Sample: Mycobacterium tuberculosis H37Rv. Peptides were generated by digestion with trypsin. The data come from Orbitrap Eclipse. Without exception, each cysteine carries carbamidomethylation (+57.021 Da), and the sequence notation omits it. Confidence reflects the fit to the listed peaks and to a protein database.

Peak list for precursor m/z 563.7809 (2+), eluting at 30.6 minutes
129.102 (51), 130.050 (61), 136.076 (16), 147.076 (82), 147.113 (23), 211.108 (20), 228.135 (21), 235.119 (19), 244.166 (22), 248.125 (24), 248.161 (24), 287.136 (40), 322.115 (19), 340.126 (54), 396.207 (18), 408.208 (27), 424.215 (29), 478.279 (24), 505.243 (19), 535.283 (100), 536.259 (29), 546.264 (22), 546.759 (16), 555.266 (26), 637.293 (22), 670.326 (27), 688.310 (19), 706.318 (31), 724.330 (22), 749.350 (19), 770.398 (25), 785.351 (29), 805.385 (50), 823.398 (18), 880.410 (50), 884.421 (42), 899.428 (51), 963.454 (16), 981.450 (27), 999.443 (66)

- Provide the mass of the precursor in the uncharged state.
  The calculation (m/z − 1.00728) × 2 returns 1125.547 Da.

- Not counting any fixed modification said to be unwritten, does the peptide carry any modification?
  No, none to report.

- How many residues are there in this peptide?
  The peptide is 9 residues long.

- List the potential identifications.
  VQEEYPHPK, 99%

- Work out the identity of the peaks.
  * 147.113 = y1 +K
* 244.166 = y2 +P
* 478.279 = y4 +PH
* 899.428 = y7 +EEY
* 228.135 = b2 +VQ
* 129.102 = y1-H2O
* 505.243 = y8-H2O 2+
* 211.108 = b2-NH3
* 555.266 = parent-NH3 2+
* 136.076 = imm Y
Likely also present: SDHPVTSVGTQ (2+), giving y1 147.076, y2 248.125, b3 340.126, b6 637.293, b7 724.330, b8 823.398